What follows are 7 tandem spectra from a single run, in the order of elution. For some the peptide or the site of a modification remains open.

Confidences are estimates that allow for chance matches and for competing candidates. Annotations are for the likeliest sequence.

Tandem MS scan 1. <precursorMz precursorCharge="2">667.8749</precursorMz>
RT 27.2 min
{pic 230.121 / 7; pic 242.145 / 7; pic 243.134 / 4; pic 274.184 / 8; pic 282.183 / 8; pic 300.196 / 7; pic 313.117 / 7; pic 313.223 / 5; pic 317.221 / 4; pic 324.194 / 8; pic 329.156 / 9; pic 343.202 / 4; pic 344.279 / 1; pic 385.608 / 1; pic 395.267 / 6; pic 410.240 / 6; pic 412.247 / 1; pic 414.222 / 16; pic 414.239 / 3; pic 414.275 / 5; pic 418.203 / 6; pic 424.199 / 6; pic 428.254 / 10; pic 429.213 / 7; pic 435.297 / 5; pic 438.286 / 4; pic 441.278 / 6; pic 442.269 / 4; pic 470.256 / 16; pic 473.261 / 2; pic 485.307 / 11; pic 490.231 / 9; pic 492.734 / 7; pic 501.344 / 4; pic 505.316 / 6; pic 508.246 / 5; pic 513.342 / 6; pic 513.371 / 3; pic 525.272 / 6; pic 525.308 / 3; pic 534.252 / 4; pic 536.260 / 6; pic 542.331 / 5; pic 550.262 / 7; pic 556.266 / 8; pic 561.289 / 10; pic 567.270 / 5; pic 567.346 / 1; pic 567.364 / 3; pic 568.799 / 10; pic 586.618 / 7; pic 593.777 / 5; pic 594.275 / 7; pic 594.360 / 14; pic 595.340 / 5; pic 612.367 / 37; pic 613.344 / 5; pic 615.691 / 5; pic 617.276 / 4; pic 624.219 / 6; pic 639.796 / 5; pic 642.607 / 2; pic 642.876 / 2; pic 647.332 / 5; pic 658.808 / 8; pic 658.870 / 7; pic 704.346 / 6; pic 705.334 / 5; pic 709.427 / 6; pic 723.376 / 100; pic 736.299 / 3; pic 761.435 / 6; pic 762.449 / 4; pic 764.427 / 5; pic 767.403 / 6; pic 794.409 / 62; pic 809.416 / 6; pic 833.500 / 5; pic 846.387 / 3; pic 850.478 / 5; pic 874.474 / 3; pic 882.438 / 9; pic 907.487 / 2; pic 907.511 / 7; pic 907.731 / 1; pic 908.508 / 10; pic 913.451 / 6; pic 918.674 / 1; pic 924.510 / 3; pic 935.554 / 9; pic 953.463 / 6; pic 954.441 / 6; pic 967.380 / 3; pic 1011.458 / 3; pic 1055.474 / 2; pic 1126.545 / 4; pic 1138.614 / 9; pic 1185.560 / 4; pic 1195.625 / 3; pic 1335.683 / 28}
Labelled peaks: y7 at 723.376 | y8 at 794.409 | b6 at 612.367 | b6-H2O at 594.360 | b4 at 428.254 | y11^2+ at 568.799 | y3 at 329.156 | b3-H2O at 282.183 | b3 at 300.196 | p-H2O^2+ at 658.870 | b9 at 907.511 | b7 at 709.427 | b4-H2O at 410.240 | y5 at 525.272 | y5-NH3 at 508.246 | b6-NH3 at 595.340 | y9 at 907.487
Best candidate: VVTQLAPTPVGN[-17.0265]R
Probability: 0.70
Next best: another sequence or form, probability 0.30

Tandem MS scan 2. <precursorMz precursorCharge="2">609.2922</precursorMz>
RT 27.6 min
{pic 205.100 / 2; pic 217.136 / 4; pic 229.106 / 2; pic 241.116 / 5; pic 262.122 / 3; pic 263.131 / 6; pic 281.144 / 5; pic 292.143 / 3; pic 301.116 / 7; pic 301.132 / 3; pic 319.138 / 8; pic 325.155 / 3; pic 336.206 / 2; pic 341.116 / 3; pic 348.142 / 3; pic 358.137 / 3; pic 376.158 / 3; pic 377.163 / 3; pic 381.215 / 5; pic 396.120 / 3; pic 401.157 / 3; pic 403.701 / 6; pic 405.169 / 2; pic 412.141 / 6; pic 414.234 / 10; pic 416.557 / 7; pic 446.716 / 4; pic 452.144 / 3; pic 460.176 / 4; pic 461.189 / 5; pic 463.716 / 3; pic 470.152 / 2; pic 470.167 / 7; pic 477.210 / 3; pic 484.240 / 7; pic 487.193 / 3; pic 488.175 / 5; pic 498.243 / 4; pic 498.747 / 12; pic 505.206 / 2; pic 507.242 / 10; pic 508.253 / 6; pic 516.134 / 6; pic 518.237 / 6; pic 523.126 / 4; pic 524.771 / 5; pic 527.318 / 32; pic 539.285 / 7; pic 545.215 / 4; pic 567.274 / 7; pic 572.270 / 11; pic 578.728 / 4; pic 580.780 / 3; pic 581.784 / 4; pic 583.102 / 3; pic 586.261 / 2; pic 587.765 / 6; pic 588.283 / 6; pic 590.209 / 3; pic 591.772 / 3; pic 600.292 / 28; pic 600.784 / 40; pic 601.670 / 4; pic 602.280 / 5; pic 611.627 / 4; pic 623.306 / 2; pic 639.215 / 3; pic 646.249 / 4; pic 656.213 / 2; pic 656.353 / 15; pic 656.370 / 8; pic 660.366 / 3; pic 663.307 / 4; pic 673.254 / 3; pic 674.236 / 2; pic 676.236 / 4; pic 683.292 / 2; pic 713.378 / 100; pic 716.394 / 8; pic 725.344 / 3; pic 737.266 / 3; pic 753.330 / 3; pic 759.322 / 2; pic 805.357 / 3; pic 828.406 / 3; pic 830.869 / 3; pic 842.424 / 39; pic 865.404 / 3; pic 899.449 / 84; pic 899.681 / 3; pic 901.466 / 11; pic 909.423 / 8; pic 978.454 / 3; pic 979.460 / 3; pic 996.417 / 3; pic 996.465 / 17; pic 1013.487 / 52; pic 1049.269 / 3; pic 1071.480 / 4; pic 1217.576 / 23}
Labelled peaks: y7 at 713.378 | y9 at 899.449 | y10 at 1013.487 | p-NH3^2+ at 600.784 | y8 at 842.424 | y5 at 527.318 | p-H2O^2+ at 600.292 | p at 1217.576 | y10-NH3 at 996.465 | y6 at 656.353 | y11-NH3^2+ at 572.270 | y4 at 414.234 | y10^2+ at 507.242 | b3 at 319.138 | NGE internal at 301.116 | b5-NH3 at 488.175 | IN[-17.0265]AV internal at 381.215 | y10-H2O^2+ at 498.243 | b11 at 1071.480 | b5-H2O at 487.193 | b3-H2O at 301.132 | b4 at 376.158 | y11^2+ at 580.780 | NGEG internal at 358.137 | a5 at 477.210 | b7-H2O at 673.254 | b5 at 505.206 | b7-NH3 at 674.236 | b2 at 205.100
Best candidate: GFNGEGEIN[-17.0265]AVK
Probability: 0.70
Next best: another sequence or form, probability 0.30

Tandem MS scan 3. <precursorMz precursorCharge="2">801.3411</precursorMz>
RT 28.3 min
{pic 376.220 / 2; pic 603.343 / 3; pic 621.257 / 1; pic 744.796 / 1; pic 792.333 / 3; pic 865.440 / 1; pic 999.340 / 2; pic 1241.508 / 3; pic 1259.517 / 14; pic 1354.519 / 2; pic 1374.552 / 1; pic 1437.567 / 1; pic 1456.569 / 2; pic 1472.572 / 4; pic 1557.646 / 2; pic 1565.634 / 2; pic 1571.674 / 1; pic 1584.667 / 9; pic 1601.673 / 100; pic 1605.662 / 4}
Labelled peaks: p at 1601.673 | y12 at 1259.517 | p-H2O^2+ at 792.333 | y6 at 603.343 | y12-H2O at 1241.508 | y4 at 376.220 | b9 at 999.340 | b13 at 1354.519 | y8 at 865.440 | b14-H2O at 1437.567 | y13 at 1374.552 | y12-H2O^2+ at 621.257 | y14^2+ at 744.796
Best candidate: LNDPSGDFDNLGATK plus a calcium ion in place of two protons (+37.947 Da), site not determined
Probability: 0.90

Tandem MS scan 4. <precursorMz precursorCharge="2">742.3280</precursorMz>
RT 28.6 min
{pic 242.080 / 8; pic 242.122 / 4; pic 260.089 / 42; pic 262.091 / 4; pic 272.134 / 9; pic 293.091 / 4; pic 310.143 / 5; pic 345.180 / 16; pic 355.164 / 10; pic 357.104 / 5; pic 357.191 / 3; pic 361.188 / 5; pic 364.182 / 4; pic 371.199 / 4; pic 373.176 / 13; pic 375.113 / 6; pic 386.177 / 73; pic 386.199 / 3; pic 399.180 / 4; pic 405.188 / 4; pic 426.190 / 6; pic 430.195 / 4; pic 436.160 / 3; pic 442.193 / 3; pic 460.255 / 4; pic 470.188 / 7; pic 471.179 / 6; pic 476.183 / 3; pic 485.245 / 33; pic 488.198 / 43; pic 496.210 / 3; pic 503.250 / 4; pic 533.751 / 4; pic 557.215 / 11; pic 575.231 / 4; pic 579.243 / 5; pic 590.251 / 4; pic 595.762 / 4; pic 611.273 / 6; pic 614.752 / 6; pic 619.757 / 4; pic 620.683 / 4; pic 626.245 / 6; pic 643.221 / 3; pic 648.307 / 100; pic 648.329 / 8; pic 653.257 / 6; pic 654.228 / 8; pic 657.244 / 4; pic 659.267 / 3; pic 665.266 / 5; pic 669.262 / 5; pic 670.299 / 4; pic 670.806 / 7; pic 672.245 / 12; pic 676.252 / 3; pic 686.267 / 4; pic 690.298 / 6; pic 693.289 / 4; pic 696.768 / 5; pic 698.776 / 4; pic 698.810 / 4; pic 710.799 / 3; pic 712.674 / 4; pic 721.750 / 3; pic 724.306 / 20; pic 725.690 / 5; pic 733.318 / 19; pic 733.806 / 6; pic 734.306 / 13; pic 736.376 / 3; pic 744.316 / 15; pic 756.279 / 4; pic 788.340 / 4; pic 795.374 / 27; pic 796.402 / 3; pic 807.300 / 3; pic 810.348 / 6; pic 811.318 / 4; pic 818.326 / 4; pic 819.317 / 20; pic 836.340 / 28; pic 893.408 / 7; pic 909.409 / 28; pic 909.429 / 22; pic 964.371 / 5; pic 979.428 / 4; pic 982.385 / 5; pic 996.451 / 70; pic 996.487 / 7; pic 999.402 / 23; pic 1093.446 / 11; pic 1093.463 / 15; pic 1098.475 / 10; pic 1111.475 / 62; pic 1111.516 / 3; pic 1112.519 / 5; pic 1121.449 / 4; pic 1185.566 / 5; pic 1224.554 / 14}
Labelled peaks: y5 at 648.307 | y3 at 386.177 | y8 at 996.451 | y9 at 1111.475 | b5 at 488.198 | b3 at 260.089 | y4 at 485.245 | b8 at 836.340 | y6 at 795.374 | b9 at 999.402 | y7 at 909.429 | b8-NH3 at 819.317 | p-H2O^2+ at 733.318 | y9-H2O at 1093.463 | y10 at 1224.554 | b4 at 373.176 | b7-NH3 at 672.245 | b6-H2O at 557.215 | b4-H2O at 355.164 | b10 at 1098.475 | y2 at 272.134 | b3-H2O at 242.080 | b5-H2O at 470.188 | y12-NH3^2+ at 690.298 | p-NH3^2+ at 733.806 | b9-NH3 at 982.385 | b6 at 575.231 | y11^2+ at 670.299 | LDSN internal at 430.195 | y12^2+ at 698.810 | b8-H2O at 818.326 | y8-NH3 at 979.428
Best candidate: SGDLDSNFYVNN[-17.0265]R
Probability: 0.50
Next best: SGDLDSNFYVN[-17.0265]NR, probability 0.25; another sequence or form, probability 0.25
Too few site-determining ions to place the modification firmly.

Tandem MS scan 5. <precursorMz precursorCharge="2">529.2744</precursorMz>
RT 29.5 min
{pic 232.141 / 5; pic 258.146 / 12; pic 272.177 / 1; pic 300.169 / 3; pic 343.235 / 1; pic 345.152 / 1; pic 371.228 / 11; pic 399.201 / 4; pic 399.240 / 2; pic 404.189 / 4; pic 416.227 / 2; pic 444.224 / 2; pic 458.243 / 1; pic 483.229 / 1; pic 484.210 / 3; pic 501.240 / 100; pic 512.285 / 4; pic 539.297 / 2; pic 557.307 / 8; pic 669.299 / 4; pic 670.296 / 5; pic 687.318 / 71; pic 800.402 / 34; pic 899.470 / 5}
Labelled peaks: y5 at 501.240 | y6 at 687.318 | y7 at 800.402 | b3 at 258.146 | b4 at 371.228 | b5 at 557.307 | y2 at 232.141 | y6-NH3 at 670.296 | y8 at 899.470 | y4 at 404.189 | y5-NH3 at 484.210 | LW internal at 300.169 | VLW internal at 399.240 | b5-H2O at 539.297 | y5-H2O at 483.229 | a4 at 343.235 | LW-CO internal at 272.177
Best candidate: SAVLWPGDGR
Probability: 0.99
Mods: none; Matched intensity: 93%; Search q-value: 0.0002

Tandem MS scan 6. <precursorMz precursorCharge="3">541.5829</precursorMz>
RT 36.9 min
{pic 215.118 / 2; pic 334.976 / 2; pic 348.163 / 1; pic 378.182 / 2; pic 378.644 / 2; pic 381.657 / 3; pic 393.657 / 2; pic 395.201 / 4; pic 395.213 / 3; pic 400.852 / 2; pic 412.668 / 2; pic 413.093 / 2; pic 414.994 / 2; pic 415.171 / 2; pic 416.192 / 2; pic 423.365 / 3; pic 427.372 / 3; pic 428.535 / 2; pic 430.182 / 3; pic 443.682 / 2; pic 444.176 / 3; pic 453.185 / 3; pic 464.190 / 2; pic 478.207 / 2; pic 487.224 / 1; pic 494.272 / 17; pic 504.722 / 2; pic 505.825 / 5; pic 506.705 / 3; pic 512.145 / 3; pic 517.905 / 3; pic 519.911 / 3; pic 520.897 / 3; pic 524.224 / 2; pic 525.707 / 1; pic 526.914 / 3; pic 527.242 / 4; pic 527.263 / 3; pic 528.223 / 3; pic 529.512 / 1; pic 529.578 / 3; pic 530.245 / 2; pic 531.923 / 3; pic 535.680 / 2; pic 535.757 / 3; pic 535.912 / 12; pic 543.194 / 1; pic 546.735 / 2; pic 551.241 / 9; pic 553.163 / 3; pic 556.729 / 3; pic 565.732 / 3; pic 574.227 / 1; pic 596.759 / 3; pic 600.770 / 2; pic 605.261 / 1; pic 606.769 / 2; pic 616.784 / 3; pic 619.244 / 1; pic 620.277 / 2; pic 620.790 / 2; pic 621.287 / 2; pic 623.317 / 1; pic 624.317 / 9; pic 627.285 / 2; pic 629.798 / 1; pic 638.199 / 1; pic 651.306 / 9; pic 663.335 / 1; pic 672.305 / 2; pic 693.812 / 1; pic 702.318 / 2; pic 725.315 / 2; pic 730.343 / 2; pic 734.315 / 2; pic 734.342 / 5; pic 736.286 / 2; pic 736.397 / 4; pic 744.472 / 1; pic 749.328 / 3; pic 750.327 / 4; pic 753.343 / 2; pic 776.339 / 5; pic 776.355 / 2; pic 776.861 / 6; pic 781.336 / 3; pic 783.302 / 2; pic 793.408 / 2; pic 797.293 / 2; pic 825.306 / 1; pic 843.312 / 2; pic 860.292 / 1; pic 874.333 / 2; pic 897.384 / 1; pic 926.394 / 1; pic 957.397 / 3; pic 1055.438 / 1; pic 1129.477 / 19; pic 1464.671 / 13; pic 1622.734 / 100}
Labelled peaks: p at 1622.734 | b10 at 1129.477 | y4 at 494.272 | y12 at 1464.671 | p-NH3^3+ at 535.912 | y11^2+ at 651.306 | y3 at 395.201 | y6 at 736.397 | y13^3+ at 517.905 | y3-NH3 at 378.182 | y2-NH3 at 215.118 | y13^2+ at 776.355 | y5 at 623.317
Best candidate: ASYPISETLEVYGR with a calcium ion in place of two protons (+37.947 Da) (unlocalised)
Probability: 0.90

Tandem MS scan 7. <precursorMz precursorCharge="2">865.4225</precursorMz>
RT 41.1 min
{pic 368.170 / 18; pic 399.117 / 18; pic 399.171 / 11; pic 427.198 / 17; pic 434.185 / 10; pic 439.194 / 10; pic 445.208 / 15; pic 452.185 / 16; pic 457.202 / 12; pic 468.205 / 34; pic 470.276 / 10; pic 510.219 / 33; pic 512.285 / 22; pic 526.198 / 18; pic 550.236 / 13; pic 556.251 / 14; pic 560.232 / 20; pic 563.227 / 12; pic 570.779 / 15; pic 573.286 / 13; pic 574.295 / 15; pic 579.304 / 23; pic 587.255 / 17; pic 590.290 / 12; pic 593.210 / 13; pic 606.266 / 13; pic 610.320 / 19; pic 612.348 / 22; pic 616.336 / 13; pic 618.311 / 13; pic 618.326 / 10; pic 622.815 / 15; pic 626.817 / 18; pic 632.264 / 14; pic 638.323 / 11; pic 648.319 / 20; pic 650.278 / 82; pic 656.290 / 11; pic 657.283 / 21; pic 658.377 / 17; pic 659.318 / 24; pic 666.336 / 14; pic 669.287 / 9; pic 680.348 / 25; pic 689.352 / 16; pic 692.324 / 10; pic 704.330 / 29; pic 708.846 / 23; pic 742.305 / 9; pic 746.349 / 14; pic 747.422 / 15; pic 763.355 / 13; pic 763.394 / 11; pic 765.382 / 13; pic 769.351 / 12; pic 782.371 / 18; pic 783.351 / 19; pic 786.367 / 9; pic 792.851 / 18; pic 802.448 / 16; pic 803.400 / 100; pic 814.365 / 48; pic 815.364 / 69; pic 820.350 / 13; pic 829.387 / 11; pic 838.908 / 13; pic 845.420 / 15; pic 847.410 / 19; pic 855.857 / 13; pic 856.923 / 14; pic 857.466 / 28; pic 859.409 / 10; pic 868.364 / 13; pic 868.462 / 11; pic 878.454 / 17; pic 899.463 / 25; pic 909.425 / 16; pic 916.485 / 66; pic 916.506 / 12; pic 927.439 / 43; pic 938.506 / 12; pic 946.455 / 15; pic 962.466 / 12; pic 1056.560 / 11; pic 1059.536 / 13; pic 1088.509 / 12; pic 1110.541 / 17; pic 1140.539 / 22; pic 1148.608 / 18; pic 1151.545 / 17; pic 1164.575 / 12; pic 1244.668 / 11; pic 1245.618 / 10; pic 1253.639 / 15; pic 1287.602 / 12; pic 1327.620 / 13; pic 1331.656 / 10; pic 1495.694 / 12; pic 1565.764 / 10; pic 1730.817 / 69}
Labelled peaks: b8 at 803.400 | b9 at 916.485 | y8 at 814.365 | y9 at 927.439 | y4 at 468.205 | b7 at 704.330 | b9-NH3 at 899.463 | y11 at 1140.539 | y9-H2O at 909.425 | y13-NH3 at 1327.620 | y12 at 1287.602 | b6 at 590.290 | b15-NH3 at 1495.694 | y6 at 656.290 | b11-H2O at 1056.560 | b14-H2O at 1331.656 | b16-H2O at 1565.764 | b13-NH3 at 1245.618 | b8-NH3 at 786.367
Best candidate: NATVGFNVIGTTSSYAQ
Probability: 0.90
Mods: none; Matched intensity: 26%; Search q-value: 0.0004

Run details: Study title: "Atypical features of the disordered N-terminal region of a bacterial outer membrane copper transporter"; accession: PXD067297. The biological source of the sample is Caulobacter vibrioides NA1000. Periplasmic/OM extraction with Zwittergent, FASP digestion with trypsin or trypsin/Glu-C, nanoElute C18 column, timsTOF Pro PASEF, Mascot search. The sample: strain: NA1000; medium: PYE. Proteolysis: trypsin. Spectra from timsTOF Pro.